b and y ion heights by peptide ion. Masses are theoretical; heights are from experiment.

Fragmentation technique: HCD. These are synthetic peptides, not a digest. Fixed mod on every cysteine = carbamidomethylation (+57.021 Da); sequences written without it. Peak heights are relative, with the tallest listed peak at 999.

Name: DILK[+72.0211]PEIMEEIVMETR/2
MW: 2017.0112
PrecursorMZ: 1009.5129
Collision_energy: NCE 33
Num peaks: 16
175.1190 61 y(1)
229.1183 277 b(2)
276.1666 83 y(2)
342.2024 127 b(3)
405.2092 25 y(3)
536.2497 36 y(4)
542.3184 28 b(4)
635.3181 40 y(5)
748.4022 52 y(6)
877.4448 61 y(7)
1006.4874 72 y(8)
1137.5278 143 y(9)
1250.6119 79 y(10)
1379.6545 49 y(11)
1476.7073 999 y(12)
1676.8234 27 y(13)

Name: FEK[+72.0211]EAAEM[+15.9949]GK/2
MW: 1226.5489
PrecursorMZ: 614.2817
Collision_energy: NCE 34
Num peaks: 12
147.1128 999 y(1)
204.1343 381 y(2)
277.1183 298 b(2)
351.1697 314 y(3)
477.2344 202 b(3)
480.2122 145 y(4)
551.2494 313 y(5)
606.2770 280 b(4)
622.2865 460 y(6)
748.3512 107 b(6)
751.3291 579 y(7)
951.4452 105 y(8)

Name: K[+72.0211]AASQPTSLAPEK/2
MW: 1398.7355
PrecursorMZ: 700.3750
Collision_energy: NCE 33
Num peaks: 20
147.1128 73 y(1)
272.1605 520 b(2)
276.1554 53 y(2)
343.1976 728 b(3)
373.2082 787 y(3)
421.7346 18 y(8) 2+
430.2296 94 b(4)
444.2453 310 y(4)
557.3293 62 y(5)
558.2882 90 b(5)
644.3614 79 y(6)
745.4091 52 y(7)
756.3887 66 b(7)
842.4618 999 y(8)
956.5048 11 b(9)
970.5204 74 y(9)
1027.5419 14 b(10)
1057.5524 340 y(10)
1128.5895 507 y(11)
1199.6266 185 y(12)

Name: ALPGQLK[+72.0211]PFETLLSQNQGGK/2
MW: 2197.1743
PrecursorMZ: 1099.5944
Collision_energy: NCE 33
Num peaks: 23
147.1128 33 y(1)
185.1284 21 b(2)
204.1343 22 y(2)
261.1557 81 y(3)
389.2143 46 y(4)
467.2613 86 b(5)
503.2572 148 y(5)
580.3453 38 b(6)
631.3158 83 y(6)
718.3478 361 y(7)
780.4614 99 b(7)
809.9254 28 y(14) 2+
831.4319 187 y(8)
944.5160 107 y(9)
969.5202 31 b(17) 2+
1007.5338 126 y(18) 2+
1026.5416 13 b(19) 2+
1045.5636 124 y(10)
1174.6062 51 y(11)
1321.6747 53 y(12)
1418.7274 999 y(13)
1618.8435 137 y(14)
1731.9276 35 y(15)

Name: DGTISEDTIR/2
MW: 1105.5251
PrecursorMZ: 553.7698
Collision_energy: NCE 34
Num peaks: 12
173.0557 49 b(2)
175.1190 230 y(1)
274.1034 200 b(3)
288.2030 26 y(2)
389.2507 129 y(3)
474.2195 12 b(5)
504.2776 106 y(4)
633.3203 159 y(5)
720.3522 999 y(6)
833.4363 295 y(7)
932.4207 49 b(9)
934.4840 17 y(8)

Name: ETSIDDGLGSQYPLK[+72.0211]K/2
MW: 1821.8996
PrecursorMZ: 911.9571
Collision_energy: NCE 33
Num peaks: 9
147.1128 210 y(1)
231.0975 76 b(2)
318.1296 83 b(3)
347.2289 256 y(2)
557.3657 999 y(4)
720.4291 175 y(5)
992.5411 411 y(8)
1162.6466 215 y(10)
1392.7006 266 y(12)

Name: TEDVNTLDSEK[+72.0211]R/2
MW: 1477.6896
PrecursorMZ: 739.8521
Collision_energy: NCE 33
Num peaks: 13
175.1190 399 y(1)
231.0975 728 b(2)
346.1245 894 b(3)
375.2350 203 y(2)
445.1929 80 b(4)
504.2776 56 y(3)
591.3097 436 y(4)
706.3366 479 y(5)
819.4207 392 y(6)
920.4683 559 y(7)
1034.5112 999 y(8)
1133.5797 195 y(9)
1248.6067 619 y(10)

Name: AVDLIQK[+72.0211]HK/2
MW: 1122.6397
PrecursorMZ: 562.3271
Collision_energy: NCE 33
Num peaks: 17
147.1128 156 y(1)
171.1128 423 b(2)
284.1717 293 y(2)
286.1397 729 b(3)
306.6768 15 y(4) 2+
363.2189 72 y(5) 2+
399.2238 187 b(4)
419.7609 141 y(6) 2+
477.2744 321 y(7) 2+
484.2878 261 y(3)
526.8086 142 y(8) 2+
612.3464 472 y(4)
725.4304 611 y(5)
838.5145 298 y(6)
953.5414 999 y(7)
977.5414 18 b(8)
1052.6099 27 y(8)

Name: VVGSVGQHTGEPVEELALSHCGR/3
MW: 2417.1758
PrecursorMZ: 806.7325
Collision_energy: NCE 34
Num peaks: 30
175.1190 590 y(1)
199.1441 375 b(2)
256.1656 117 b(3)
265.1186 145 y(4) 2+
343.1976 172 b(4)
365.1767 141 y(6) 2+
392.1711 161 y(3)
400.6952 107 y(7) 2+
442.2660 110 b(5)
457.2373 96 y(8) 2+
529.2300 313 y(4)
574.7884 189 b(12) 2+
616.2620 908 y(5)
684.3405 269 y(12) 2+
688.8439 127 b(14) 2+
729.3461 971 y(6)
764.4050 135 b(8)
800.3832 999 y(7)
896.4258 226 y(16) 2+
913.4672 349 y(8)
988.9658 294 y(18) 2+
1042.5099 305 y(9)
1051.5167 350 b(11)
1110.5267 538 y(21) 2+
1171.5525 386 y(10)
1270.6208 147 y(11)
1367.6736 474 y(12)
1505.7230 113 b(15)
1553.7377 181 y(14)
1654.7854 186 y(15)

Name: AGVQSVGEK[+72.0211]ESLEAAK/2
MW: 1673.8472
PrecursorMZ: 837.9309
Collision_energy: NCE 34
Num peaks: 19
129.0659 29 b(2)
147.1128 134 y(1)
218.1499 134 y(2)
228.1343 481 b(3)
289.1870 203 y(3)
356.1928 108 b(4)
418.2296 217 y(4)
443.2249 94 b(5)
474.2558 21 y(8) 2+
531.3137 112 y(5)
542.2933 40 b(6)
618.3457 285 y(6)
728.3574 29 b(8)
747.3883 217 y(7)
947.5044 288 y(8)
1076.5470 95 y(9)
1133.5685 999 y(10)
1232.6368 243 y(11)
1319.6689 432 y(12)

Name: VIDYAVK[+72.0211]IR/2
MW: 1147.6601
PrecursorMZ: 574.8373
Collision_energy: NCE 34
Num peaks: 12
175.1190 274 y(1)
213.1598 157 b(2)
288.2030 45 y(2)
328.1867 90 b(3)
411.2476 20 y(6) 2+
488.3191 103 y(3)
587.3875 169 y(4)
658.4246 313 y(5)
821.4880 363 y(6)
936.5149 999 y(7)
974.5557 22 b(8)
1049.5990 101 y(8)

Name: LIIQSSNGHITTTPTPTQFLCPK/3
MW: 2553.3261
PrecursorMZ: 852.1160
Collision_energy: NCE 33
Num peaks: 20
147.1128 133 y(1)
227.1754 999 b(2)
244.1656 394 y(2)
340.2595 90 b(3)
404.1962 333 y(3)
495.7575 163 y(8) 2+
517.2803 116 y(4)
594.8077 92 y(10) 2+
664.3487 179 y(5)
792.4073 99 y(6)
893.4550 142 y(7)
950.5054 83 b(9)
990.5077 781 y(8)
1044.0149 102 y(19) 2+
1164.5863 159 y(21) 2+
1188.6082 724 y(10)
1289.6559 217 y(11)
1390.7035 77 y(12)
1491.7512 238 y(13)
1604.8352 86 y(14)